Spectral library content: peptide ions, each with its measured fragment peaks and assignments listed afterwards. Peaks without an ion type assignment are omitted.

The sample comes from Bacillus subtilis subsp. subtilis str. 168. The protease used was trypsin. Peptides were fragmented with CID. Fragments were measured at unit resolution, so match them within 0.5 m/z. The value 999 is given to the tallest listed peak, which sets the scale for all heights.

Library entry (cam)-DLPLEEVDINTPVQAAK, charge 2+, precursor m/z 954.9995
> 417.32 51 <y_4>
> 613.51 302 <y_6>
> 625.51 61 <b_5>
> 714.45 239 <y_7>
> 754.48 84 <b_6>
> 803.74 320 <y_15-H2O(2+)>
> 810.67 97 <y_8-H2O>
> 812.58 999 <y_15(2+)>
> 828.55 442 <y_8>
> 853.60 135 <b_7>
> 869.15 55 <y_16(2+)>
> 923.73 61 <y_9-H2O>
> 941.63 190 <y_9>
> 946.27 71 <precursor-H2O(2+)>
> 968.57 154 <b_8>
> 1038.76 90 <y_10-H2O>
> 1056.75 328 <y_10>
> 1155.83 129 <y_11>
> 1195.67 86 <b_10>
> 1284.89 119 <y_12>
> 1296.78 243 <b_11>
> 1620.95 46 <b_14>
> 1624.06 105 <y_15>
> 1691.99 63 <b_15>
> 1762.99 54 <b_16>
Probability correct: 0.90